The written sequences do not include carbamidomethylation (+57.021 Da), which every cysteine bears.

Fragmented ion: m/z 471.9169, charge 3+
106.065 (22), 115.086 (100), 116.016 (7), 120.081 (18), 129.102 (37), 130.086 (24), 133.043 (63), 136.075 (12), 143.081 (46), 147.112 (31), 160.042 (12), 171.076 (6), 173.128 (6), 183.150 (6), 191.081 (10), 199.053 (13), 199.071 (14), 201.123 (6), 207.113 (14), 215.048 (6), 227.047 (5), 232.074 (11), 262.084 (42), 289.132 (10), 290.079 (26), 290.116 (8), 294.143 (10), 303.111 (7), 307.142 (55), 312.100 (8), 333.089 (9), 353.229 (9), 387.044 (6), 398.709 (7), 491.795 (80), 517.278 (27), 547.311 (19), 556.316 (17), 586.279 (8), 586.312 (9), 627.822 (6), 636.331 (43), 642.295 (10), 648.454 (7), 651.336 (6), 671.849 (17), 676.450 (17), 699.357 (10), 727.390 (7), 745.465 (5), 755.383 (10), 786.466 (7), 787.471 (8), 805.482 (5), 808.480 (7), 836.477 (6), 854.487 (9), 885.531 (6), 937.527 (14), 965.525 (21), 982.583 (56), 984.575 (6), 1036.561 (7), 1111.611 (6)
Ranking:
- AACEPVRIPLCK | almost certain
Modifications: only the fixed ones | Elemental formula: C60H104N18O17S2 | Calculated mass: 1412.7268 Da | Bond coverage: 9 of 11 | Source protein: Secreted frizzled-related protein 3 (FRZB, Q92765) | Neutral mass: 1412.729 Da | Order not fixed by the main ion series: R7-I8, P9-L10
Assigned peaks: {"115.086": "a2", "129.102": "y1-H2O", "130.086": "y1-NH3", "133.043": "C(cam) immonium", "143.081": "b2", "147.112": "y1", "232.074": "internal AC", "262.084": "internal CE-CO", "289.132": "y2-H2O", "290.079": "internal CE", "290.116": "y2-NH3", "303.111": "b3", "307.142": "y2", "353.229": "internal PVR", "491.795": "y8(2+)", "517.278": "y4", "547.311": "y9-H2O(2+)", "556.316": "y9(2+)", "627.822": "y10-NH3(2+)", "636.331": "y10(2+)", "671.849": "y11(2+)", "676.450": "internal PVRIPL", "786.466": "y6", "885.531": "y7", "982.583": "y8"}

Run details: The sample analysed here came from Homo sapiens. Sample details: material: urine; time: within 72 hours of birth; extract: MStern Blotting tryptic digest. Peptides were generated by digestion with trypsin. MS instrument: Q Exactive | fragmentation: HCD.